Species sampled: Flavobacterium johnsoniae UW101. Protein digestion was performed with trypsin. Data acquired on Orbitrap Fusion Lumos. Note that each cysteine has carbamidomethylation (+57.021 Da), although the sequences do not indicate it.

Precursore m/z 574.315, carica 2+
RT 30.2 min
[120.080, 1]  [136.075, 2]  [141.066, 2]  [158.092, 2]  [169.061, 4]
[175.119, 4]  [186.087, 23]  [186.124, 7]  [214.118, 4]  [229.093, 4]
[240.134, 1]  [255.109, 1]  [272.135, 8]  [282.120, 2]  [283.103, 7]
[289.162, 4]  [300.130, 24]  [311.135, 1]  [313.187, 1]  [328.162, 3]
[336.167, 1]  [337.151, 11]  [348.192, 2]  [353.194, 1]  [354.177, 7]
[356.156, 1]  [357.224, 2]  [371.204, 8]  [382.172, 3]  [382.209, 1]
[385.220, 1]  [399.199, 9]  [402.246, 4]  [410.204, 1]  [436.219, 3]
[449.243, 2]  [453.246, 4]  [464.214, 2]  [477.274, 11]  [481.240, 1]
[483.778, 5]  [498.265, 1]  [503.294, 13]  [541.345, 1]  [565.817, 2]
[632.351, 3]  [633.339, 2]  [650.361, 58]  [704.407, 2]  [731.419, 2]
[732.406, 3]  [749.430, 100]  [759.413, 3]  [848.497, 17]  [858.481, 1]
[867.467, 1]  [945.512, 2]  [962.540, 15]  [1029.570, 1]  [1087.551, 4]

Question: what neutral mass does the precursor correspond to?
In daltons, 1146.615, from (m/z − 1.00728) × 2.

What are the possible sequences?
ANNVVFTINR
How sure: almost certain, 99%

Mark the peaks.
175.12 (y1) | 289.16 (y2) | 402.25 (y3) | 503.29 (y4) | 650.36 (y5) | 749.43 (y6) | 848.50 (y7) | 962.54 (y8) | 186.09 (b2) | 300.13 (b3) | 399.20 (b4) | 498.27 (b5) | 385.22 (y3-NH3) | 632.35 (y5-H2O) | 633.34 (y5-NH3) | 731.42 (y6-H2O) | 732.41 (y6-NH3) | 945.51 (y8-NH3) | 169.06 (b2-NH3) | 282.12 (b3-H2O) | 283.10 (b3-NH3) | 382.17 (b4-NH3) | 481.24 (b5-NH3) | 158.09 (a2) | 272.14 (a3) | 371.20 (a4) | 186.12 (NV-CO internal) | 214.12 (NV internal) | 229.09 (NN internal) | 313.19 (NVV internal) | 328.16 (NNV internal) | 348.19 (VFT internal) | 120.08 (imm F)

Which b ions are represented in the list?
b2, b3, b4 and b5.

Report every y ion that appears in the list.
y1, y2, y3, y4, y5, y6, y7 and y8.

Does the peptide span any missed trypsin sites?
None.